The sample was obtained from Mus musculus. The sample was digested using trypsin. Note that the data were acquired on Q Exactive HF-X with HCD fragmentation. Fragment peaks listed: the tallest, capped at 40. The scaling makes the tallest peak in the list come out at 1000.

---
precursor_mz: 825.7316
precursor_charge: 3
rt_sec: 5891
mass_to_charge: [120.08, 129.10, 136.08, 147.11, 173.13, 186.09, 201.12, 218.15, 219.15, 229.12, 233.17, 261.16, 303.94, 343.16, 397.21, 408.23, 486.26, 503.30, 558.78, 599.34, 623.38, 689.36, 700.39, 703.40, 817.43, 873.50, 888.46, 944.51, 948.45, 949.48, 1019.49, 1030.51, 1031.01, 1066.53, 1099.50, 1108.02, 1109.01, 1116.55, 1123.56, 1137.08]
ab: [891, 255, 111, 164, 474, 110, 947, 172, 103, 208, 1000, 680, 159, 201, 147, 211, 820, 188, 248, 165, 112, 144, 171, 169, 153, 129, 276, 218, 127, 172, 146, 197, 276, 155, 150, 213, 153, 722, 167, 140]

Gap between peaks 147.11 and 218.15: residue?
They sit 71.04 apart, and that matches alanine (A) (residue mass 71.04).

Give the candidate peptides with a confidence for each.
FLFVDKNFM(+15.99)NSPMAQADWVAK, 0.99

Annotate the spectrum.
233.17 [a2], 201.12 [y2-NH3], 120.08 [imm. F], 1116.55 [y10], 261.16 [b2], 888.46 [y8], 129.10 [y1-H2O], 558.78 [y10++], 1108.02 [y19++], 408.23 [b3], 503.30 [y4], 218.15 [y2], 147.11 [y1], 817.43 [y7], 1019.49 [y9], 689.36 [y6]

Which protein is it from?
Myosin-11 (Myh11, O08638), residues 13 to 33.